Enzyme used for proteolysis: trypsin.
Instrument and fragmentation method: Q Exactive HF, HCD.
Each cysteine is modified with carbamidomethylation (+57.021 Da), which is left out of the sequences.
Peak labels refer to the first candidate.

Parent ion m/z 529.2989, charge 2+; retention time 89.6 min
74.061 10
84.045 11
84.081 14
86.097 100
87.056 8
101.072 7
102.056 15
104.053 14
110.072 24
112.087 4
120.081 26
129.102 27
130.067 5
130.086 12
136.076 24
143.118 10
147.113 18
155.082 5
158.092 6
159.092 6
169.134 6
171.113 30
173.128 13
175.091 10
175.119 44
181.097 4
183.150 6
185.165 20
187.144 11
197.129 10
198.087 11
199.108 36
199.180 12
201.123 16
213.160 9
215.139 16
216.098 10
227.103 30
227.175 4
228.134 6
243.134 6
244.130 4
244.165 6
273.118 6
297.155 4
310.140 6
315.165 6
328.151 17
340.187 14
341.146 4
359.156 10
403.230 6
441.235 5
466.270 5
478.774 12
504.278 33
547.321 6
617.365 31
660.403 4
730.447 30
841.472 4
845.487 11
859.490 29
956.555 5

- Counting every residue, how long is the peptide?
  Its length is 9 residues.

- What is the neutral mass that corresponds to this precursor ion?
  Taking the proton mass 1.00728 off the m/z and then multiplying by 2 gives 1056.583 Da.

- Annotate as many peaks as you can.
  imm L/I 86.097; y1 175.119; b2 199.108; y4 504.278; y5 617.365; internal PE 227.103; a2 171.113; y6 730.447; y7 859.490; b3 328.151; internal IT 215.139; imm E 102.056; internal PEL 340.187; y8++ 478.774; internal LI-CO 199.180; internal IT-CO 187.144; imm E-H2O 84.045; internal IT-H2O 197.129; a1 74.061; y1-NH3 158.092; y3 403.230; b3-H2O 310.140; internal EL 243.134; y2-NH3 273.118; b4 441.235; internal LI 227.175; y7-H2O 841.472; y4-NH3++ 244.130; b2-H2O 181.097; imm R-NH3 112.087

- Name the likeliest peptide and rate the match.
  TPELITIDR (0.99)

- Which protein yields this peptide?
  BTB domain-containing protein (CELE_T05E12.3, Q9XUR6, Caenorhabditis elegans), residues 59 to 67.

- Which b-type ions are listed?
  b2, b3 and b4.

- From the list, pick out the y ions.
  y1, y3, y4, y5, y6, y7 and y8.